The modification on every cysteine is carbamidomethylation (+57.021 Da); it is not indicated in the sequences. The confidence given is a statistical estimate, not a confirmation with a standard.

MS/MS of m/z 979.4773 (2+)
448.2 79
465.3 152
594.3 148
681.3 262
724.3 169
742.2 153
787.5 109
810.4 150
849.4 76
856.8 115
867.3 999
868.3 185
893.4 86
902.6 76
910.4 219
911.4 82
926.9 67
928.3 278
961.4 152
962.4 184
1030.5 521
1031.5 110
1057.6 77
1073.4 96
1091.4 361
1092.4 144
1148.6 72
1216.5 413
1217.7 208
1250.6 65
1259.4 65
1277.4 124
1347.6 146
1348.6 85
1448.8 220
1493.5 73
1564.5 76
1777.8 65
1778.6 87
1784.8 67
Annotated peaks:
ion	m/z
y8	867.3
y10	1216.5
b9	1091.4
y6	681.3
y12	1448.8
y10 iso1	1217.7
y8 iso1	868.3
b7-H2O	724.3
b7	742.2
y4	465.3
y7	810.4
y5	594.3
y11	1347.6
b9 iso1	1092.4
b11	1277.4
b9-H2O	1073.4
b16 iso1	1778.6
y15-H2O^2	893.4
y11 iso1	1348.6
y4-NH3	448.2
y8-H2O	849.4
b14	1564.5
y15^2	902.6
b13	1493.5
b10	1148.6
b11-H2O	1259.4
b16	1777.8
Putative peptide: GPELLTMW[Oxidation]FGESEANVR[Label:13C(6)]
Conf.: fairly confident
Lower-ranked matches: GPELLTM[Oxidation]WFGESEANVR[Label:13C(6)] (doubtful)
Modified residues: oxidation on W8 and a heavy SILAC label on R17 | Molecular formula: C80[13C]6H130N22O28S | Bonds covered: 11 of 16 | Taxon: Mus musculus | Residues whose order the peaks leave open: G1-P2, E3-L5, W8-F9, N15-V16

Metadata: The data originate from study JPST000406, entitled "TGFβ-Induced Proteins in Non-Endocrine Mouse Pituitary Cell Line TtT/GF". In terms of species, the sample is from Mus musculus. Peptides were generated by digestion with trypsin. Data were collected on LTQ Orbitrap. Fragment m/z values are accurate only to about 0.5.